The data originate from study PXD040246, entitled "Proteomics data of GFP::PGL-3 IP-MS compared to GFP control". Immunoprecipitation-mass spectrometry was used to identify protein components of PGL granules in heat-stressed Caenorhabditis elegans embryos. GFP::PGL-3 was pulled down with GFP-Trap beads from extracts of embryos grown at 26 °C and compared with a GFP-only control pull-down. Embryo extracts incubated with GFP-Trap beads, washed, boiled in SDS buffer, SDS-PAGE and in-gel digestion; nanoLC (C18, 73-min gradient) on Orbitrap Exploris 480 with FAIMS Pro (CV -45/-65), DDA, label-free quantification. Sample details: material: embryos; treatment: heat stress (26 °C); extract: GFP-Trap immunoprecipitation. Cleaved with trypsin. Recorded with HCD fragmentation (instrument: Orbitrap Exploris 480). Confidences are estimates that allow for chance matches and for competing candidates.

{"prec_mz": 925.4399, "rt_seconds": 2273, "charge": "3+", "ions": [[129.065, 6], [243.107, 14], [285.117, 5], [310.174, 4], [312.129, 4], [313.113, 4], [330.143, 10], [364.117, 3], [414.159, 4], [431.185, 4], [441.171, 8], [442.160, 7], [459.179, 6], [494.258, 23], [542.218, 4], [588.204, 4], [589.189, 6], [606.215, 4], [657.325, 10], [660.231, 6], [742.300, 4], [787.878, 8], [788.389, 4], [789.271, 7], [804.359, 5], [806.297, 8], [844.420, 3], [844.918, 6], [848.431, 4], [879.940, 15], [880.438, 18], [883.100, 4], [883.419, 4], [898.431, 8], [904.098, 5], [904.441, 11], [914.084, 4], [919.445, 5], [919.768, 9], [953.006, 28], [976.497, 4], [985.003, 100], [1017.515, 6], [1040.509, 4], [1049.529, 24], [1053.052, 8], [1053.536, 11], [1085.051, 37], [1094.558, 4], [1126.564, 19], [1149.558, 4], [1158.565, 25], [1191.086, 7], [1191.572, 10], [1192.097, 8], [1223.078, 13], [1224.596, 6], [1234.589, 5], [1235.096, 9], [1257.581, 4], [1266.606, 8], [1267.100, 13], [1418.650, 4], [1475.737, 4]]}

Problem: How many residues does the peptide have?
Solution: It has 25 residues.

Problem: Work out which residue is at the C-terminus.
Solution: K, that is, lysine.

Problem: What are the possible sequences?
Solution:
1) AGNSEM[Oxidation]AEPIAIRPTSETVM[Oxidation]YPSYK 99%

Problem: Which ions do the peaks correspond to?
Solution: 129.07 -> b2+, 243.11 -> b3+, 310.17 -> y2+, 312.13 -> b4-H2O+, 313.11 -> b4-NH3+, 330.14 -> b4+, 364.12 -> internal SEM[Oxidation], 431.19 -> a5+, 441.17 -> b5-H2O+, 442.16 -> b5-NH3+, 459.18 -> b5+, 494.26 -> y4+, 542.22 -> b6-CH4SO+, 588.20 -> b6-H2O+, 589.19 -> b6-NH3+, 606.22 -> b6+, 657.33 -> y5+, 660.23 -> b7-NH3+, 742.30 -> b8-CH4SO+, 787.88 -> y13++, 789.27 -> b8-NH3+, 804.36 -> y6+, 806.30 -> b8+, 844.42 -> y14++, 844.92 -> y14++ isotope, 879.94 -> y15++, 880.44 -> y15++ isotope, 904.10 -> precursor-CH4SO+++, 919.45 -> precursor-H2O+++, 919.77 -> precursor-NH3+++, 953.01 -> y17-CH4SO++, 976.50 -> y17-NH3++, 985.00 -> y17++, 1040.51 -> y18-H2O++, 1049.53 -> y18++, 1053.05 -> y19-CH4SO++, 1085.05 -> y19++, 1126.56 -> y20-CH4SO++, 1149.56 -> y20-H2O++, 1158.57 -> y20++, 1191.09 -> y21-CH4SO++, 1223.08 -> y21++, 1257.58 -> y22-H2O++, 1266.61 -> y22++, 1267.10 -> y22++ isotope, 1418.65 -> y12+

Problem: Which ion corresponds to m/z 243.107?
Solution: m/z 243.107 corresponds to b3+, i.e. the first 3 residues (AGN), charge 1+.